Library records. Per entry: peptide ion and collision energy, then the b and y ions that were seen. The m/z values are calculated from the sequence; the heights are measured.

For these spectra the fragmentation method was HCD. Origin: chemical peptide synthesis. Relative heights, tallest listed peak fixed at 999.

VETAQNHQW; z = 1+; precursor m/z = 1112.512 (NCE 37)
229.118 ... 999 b2+
330.166 ... 546 b3+
333.156 ... 250 y2+
401.203 ... 251 b4+
470.215 ... 552 y3+
529.262 ... 283 b5+
643.305 ... 235 b6+
780.363 ... 813 b7+

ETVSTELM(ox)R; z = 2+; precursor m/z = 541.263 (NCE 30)
175.119 ... 154 y1+
231.098 ... 274 b2+
322.154 ... 85 y2+
333.168 ... 104 y5++
376.684 ... 78 y6++
426.218 ... 63 y7++
435.238 ... 194 y3+
476.742 ... 40 y8++
518.246 ... 32 b5+
564.281 ... 321 y4+
665.329 ... 472 y5+
752.361 ... 999 y6+
851.429 ... 295 y7+
952.477 ... 49 y8+

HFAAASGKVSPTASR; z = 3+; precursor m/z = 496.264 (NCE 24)
175.119 ... 36 y1+
262.151 ... 8 y2+
266.148 ... 208 y5++
285.135 ... 490 b2+
309.664 ... 58 y6++
333.188 ... 18 y3+
356.172 ... 66 b3+
359.198 ... 44 y7++
385.701 ... 184 b8++
423.246 ... 53 y8++
427.209 ... 65 b4+
434.236 ... 48 y4+
435.235 ... 779 b9++
451.756 ... 54 y9++
478.751 ... 434 b10++
495.272 ... 82 y10++
498.246 ... 129 b5+
527.277 ... 14 b11++
530.791 ... 85 y11++
531.289 ... 719 y5+
566.309 ... 180 y12++
577.801 ... 12 b12++
585.278 ... 104 b6+
601.828 ... 999 y13++
613.320 ... 22 b13++
618.321 ... 859 y6+
642.299 ... 222 b7+
675.362 ... 700 y14++
717.389 ... 399 y7+
770.394 ... 134 b8+
845.484 ... 9 y8+
902.505 ... 12 y9+
989.537 ... 13 y10+

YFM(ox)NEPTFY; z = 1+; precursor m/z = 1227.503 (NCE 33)
182.081 ... 112 y1+
311.139 ... 510 b2+
329.150 ... 854 y2+
430.197 ... 105 y3+
458.174 ... 724 b3+
527.250 ... 999 y4+
572.217 ... 259 b4+
701.260 ... 549 b5+
770.336 ... 24 y6+
899.360 ... 59 b7+

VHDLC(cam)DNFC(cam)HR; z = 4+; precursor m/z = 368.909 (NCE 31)
156.593 ... 10 y2++
175.119 ... 454 y1+
176.584 ... 29 b3++
236.608 ... 67 y3++
237.135 ... 522 b2+
310.142 ... 159 y4++
312.178 ... 419 y2+
352.162 ... 999 b3+
367.164 ... 121 y5++
424.677 ... 139 y6++
465.246 ... 227 b4+
472.209 ... 539 y3+
504.692 ... 42 y7++
619.277 ... 286 y4+
625.276 ... 14 b5+
733.320 ... 57 y5+
848.347 ... 28 y6+

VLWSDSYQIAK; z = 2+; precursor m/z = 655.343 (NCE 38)
147.113 ... 257 y1+
213.160 ... 421 b2+
218.150 ... 458 y2+
331.234 ... 388 y3+
399.239 ... 19 b3+
459.293 ... 274 y4+
622.356 ... 169 y5+
709.388 ... 415 y6+
824.415 ... 376 y7+
911.447 ... 999 y8+
1097.526 ... 496 y9+
1210.610 ... 25 y10+